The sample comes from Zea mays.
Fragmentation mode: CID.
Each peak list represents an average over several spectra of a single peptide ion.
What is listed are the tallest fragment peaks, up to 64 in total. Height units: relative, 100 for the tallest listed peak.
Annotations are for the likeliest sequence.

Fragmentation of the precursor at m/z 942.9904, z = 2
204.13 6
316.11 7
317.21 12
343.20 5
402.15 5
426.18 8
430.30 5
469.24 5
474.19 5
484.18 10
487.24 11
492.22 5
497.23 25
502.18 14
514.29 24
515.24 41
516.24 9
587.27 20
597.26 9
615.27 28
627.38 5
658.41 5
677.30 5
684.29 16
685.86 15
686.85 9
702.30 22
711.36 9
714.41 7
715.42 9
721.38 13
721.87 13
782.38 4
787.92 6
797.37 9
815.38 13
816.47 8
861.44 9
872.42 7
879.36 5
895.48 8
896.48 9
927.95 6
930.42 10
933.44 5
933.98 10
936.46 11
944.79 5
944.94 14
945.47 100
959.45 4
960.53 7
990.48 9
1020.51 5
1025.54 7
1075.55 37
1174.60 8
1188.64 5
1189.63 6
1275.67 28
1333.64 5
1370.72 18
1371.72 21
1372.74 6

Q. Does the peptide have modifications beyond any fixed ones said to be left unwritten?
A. Yes. What should be reported: oxidation on M12.

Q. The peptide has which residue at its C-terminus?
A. Arginine, symbol R.

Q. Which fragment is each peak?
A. 514.29 -> y4; 627.38 -> y5 +L; 714.41 -> y6 +S; 861.44 -> y7 +M(ox); 990.48 -> y8 +E; 1174.60 -> y10 +AI; 1370.72 -> y12 +PV; 685.86 -> y12++; 721.38 -> y13++ +A; 515.24 -> b6; 711.36 -> b8 +PV; 895.48 -> b10 +AI; 497.23 -> b6-H2O; 487.24 -> a6; 933.98 -> precursor-H2O++; 343.20 -> internal GTLA; 516.24 -> b6 isotope; 721.87 -> y13++ isotope; 896.48 -> b10 isotope; 1371.72 -> y12 isotope; 1372.74 -> y12 2nd isotope

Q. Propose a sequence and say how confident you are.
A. GDGTLAPVAIEM(ox)SLPELR (prob. 0.99)

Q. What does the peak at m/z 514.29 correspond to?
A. At m/z 514.29: y4, corresponding to the last 4 residues (PELR), charge 1+.

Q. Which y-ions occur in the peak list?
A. y4, y5, y6, y7, y8, y10, y12 and y13.

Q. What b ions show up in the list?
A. b6, b8 and b10.